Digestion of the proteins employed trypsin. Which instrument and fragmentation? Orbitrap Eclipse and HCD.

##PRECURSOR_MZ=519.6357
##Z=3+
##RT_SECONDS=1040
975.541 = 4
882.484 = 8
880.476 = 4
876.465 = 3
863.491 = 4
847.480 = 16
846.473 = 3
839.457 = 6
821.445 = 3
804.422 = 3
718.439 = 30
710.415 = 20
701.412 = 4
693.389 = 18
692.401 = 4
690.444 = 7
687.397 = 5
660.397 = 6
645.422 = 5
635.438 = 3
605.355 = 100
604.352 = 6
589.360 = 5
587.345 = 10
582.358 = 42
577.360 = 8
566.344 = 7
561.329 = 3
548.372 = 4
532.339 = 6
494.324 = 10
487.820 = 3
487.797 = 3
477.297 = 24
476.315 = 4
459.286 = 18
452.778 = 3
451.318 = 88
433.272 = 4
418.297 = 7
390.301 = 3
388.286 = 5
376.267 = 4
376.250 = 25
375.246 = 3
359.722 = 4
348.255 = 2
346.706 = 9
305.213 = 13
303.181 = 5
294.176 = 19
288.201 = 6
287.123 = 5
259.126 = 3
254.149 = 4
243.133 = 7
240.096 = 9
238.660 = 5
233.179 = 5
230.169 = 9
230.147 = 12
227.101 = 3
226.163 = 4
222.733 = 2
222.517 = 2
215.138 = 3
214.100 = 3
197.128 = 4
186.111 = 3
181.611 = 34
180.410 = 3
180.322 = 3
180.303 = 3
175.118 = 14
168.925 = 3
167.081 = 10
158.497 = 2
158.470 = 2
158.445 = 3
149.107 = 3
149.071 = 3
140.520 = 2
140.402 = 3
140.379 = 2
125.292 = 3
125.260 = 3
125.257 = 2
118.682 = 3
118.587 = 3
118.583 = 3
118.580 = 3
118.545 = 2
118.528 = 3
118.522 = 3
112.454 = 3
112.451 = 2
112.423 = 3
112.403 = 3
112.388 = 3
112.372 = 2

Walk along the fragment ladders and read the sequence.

The 3+ precursor ion, m/z 519.6357, has neutral mass 1555.885 Da.

y ions read from the C-terminal end; the starting point is water plus a proton (19.018):
y1 451.318: +432.300 = K(+304.21)
y2 582.358: +131.040 = M
y3 710.415: +128.057 = Q
y4 839.457: +129.042 = E
Remainder from the last y ion to MH+: 717.44 = an unassigned stretch

b series, read from the N-terminus, starting from a proton (1.007):
b1 376.250: +375.243 = A with the terminal +304.21
b2 477.297: +101.047 = T
b3 605.355: +128.058 = Q
b4 718.439: +113.084 = L/I
b5 847.480: +129.041 = E
b6 975.541: +128.061 = Q
Gap between the last b ion and the whole peptide (MH+, less water): 563.34 = possibly K(+304.21) + M

Result: (+304.21)-ATQLEQMK(+304.21), 1555.889 Da (calculated). The ladders do not distinguish L from I.

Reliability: confident, 99%
Labelled peaks:
605.355 b3
451.318 y1
582.358 y2
718.439 b4
376.250 b1
477.297 b2
710.415 y3
459.286 b2-H2O
693.389 y3-NH3
847.480 b5
305.213 intact tag
587.345 b3-H2O
577.360 a3
690.444 a4
243.133 internal LE
839.457 y4
975.541 b6
226.163 y1++
692.401 y3-H2O
701.412 b4-NH3
215.138 internal LE-CO
821.445 y4-H2O
348.255 a1